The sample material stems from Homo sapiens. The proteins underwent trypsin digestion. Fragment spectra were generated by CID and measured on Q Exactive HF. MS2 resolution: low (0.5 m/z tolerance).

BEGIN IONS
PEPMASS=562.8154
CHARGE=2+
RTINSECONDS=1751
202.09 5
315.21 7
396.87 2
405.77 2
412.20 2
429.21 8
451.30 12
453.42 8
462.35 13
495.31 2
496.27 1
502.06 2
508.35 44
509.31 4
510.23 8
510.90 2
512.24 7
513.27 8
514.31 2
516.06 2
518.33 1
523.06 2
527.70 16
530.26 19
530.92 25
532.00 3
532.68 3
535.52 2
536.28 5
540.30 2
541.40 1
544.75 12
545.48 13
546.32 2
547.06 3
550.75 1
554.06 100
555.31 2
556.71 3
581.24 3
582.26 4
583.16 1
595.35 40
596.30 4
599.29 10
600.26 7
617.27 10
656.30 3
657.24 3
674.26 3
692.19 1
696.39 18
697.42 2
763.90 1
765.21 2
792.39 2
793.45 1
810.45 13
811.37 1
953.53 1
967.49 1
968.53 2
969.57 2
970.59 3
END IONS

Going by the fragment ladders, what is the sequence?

From precursor m/z 562.8154 and charge 2+, the neutral mass comes to 1123.616 Da.

Stepping through the y ions from the C-terminus, beginning from water plus a proton (19.018):
y1 451.30: +432.28 = K(+304.21)
y2 508.35: +57.05 = G
y3 595.35: +87.00 = S
y4 696.39: +101.04 = T
y5 810.45: +114.06 = N
How far from the last y ion to MH+? 314.17 = a gap that could be Q + W

In the b series, reading runs from the N-terminus and begins at a proton (1.007):
b2 202.09: +201.08 = a gap that could be N + S
b3 315.21: +113.12 = L/I
b4 429.21: +114.00 = N
b5 530.26: +101.05 = T
b6 617.27: +87.01 = S
b7 674.26: +56.99 = G
From the last b ion to the whole peptide (MH+, less water): 432.35 = K(+304.21)

What the steps support is <gap 201.08>LNTSGK[+304.2071]; they leave the rest open. I and L are not distinguished.

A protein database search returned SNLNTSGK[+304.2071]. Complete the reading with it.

201.08: SN, 201.075 by calculation
Whole peptide: calculated 1123.616 Da, measured 1123.616.

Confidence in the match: secure
Fragment matches: 554.06 (prec-H2O++), 508.35 (y2), 595.35 (y3), 530.26 (b5), 696.39 (y4), 462.35 (y6++), 810.45 (y5), 451.30 (y1), 617.27 (b6), 599.29 (b6-H2O), 513.27 (b5-NH3), 453.42 (y6-H2O++), 429.21 (b4), 315.21 (b3), 512.24 (b5-H2O), 202.09 (b2), 509.31 (y2 isotope), 596.30 (y3 isotope), 657.24 (b7-NH3), 674.26 (b7), 656.30 (b7-H2O), 697.42 (y4 isotope), 405.77 (y5++), 514.31 (b5-NH3 isotope), 811.37 (y5 isotope)